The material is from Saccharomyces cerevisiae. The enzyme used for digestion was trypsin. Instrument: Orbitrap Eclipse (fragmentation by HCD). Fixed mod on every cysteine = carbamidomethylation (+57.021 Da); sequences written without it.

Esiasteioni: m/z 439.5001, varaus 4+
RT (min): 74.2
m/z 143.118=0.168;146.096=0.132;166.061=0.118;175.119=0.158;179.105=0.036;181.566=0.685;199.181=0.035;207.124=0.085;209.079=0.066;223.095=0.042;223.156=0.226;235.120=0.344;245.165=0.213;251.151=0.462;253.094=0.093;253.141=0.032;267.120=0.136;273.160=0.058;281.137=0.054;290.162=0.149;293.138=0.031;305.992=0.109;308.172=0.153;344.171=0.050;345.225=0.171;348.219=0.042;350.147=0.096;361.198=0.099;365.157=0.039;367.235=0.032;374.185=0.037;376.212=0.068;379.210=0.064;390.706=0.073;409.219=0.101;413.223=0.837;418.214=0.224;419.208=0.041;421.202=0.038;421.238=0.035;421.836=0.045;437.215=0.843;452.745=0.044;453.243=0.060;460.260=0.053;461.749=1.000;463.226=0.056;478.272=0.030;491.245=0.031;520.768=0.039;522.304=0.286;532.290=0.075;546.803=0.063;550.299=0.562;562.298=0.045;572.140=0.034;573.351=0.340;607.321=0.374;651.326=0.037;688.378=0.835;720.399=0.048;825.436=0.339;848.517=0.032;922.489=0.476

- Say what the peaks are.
  y1 +R 175.12, y2 +W 361.20, y4 +LV 573.35, y5 +D 688.38, y6 +H 825.44, y6 2+ 413.22, y7 +P 922.49, y7 2+ 461.75, y9 2+ +GI 546.80, b2 +HL 251.15, b3 +G 308.17, b4 +E 437.22, b5 +L 550.30, b7 +LG 720.40, y2-NH3 344.17, y7-H2O 2+ 452.75, b3-H2O 290.16, b4-H2O 419.21, b5-H2O 532.29, a2 223.16, a4 409.22, a5 522.30, internal PH-CO 207.12, internal PH 235.12, internal HD 253.09, internal PHD 350.15, internal PHDLV 562.30

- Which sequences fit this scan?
  HLGELLGIPHDLVWR
Confidence: confident, 99%

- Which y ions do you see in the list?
  y1, y2, y4, y5, y6, y7 and y9.

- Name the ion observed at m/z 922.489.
  m/z 922.489 is assigned as y7, that is, the last 7 residues (PHDLVWR), charge 1+.

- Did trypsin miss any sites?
  There are none.